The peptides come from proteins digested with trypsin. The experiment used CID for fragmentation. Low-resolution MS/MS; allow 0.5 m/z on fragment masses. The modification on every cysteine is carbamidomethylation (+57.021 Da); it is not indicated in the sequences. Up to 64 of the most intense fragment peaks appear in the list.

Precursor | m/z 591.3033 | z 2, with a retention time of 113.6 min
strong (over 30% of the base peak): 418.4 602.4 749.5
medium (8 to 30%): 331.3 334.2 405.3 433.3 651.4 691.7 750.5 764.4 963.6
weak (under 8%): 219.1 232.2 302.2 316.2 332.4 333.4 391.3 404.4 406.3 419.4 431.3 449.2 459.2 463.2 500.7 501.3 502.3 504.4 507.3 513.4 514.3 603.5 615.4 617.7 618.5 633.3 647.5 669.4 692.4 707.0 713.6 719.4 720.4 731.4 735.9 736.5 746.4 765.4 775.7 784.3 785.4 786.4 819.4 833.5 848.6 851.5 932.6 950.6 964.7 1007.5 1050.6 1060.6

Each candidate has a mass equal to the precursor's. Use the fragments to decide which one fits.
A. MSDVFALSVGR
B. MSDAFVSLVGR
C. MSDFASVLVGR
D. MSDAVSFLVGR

A

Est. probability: 99%
Labelled peaks:
219.1: b_2+
232.2: y_2+
316.2: b_3-H2O+
331.3: y_3+
334.2: b_3+
405.3: a_4+
418.4: y_4+
419.4: y_4+ isotope
433.3: b_4+
513.4: y_5-H2O+
602.4: y_6+
603.5: y_6+ isotope
633.3: b_6-H2O+
651.4: b_6+
736.5: a_7+
746.4: b_7-H2O+
749.5: y_7+
750.5: y_7+ isotope
764.4: b_7+
765.4: b_7+ isotope
833.5: b_8-H2O+
848.6: y_8+
851.5: b_8+
932.6: b_9-H2O+
950.6: b_9+
963.6: y_9+
964.7: y_9+ isotope
1007.5: b_10+
1050.6: y_10+